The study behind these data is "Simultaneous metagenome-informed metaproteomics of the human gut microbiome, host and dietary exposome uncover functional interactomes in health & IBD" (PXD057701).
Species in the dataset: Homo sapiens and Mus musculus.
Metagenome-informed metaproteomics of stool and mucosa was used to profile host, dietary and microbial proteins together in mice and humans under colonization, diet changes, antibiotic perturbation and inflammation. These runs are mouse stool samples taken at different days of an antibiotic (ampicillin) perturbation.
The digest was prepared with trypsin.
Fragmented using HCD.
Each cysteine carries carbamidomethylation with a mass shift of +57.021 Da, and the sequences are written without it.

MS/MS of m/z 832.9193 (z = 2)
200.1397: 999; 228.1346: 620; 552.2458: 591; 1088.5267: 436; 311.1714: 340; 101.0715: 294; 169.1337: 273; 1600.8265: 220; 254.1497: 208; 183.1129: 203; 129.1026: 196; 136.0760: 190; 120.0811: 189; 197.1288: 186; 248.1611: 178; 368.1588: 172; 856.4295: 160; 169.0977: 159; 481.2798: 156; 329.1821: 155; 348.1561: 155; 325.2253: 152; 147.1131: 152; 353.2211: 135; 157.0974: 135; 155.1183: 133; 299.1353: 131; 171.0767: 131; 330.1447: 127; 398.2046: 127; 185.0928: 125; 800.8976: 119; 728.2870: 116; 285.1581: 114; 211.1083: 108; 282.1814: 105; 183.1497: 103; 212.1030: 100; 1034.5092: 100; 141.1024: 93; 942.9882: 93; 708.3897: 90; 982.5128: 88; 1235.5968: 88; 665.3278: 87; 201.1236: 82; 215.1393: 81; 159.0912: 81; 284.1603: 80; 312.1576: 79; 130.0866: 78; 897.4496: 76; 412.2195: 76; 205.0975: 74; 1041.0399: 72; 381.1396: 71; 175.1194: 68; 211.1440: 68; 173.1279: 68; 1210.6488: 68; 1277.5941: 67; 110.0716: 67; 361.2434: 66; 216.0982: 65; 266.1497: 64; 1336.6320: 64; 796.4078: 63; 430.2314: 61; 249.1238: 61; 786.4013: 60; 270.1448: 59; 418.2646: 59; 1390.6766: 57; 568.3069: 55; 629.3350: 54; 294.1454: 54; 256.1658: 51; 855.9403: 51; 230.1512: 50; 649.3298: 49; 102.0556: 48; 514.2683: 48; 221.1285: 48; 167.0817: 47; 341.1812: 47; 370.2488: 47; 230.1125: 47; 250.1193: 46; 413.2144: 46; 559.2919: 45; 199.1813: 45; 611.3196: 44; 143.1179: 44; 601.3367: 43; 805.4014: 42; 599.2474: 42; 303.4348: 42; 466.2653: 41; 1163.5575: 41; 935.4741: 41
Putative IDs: none found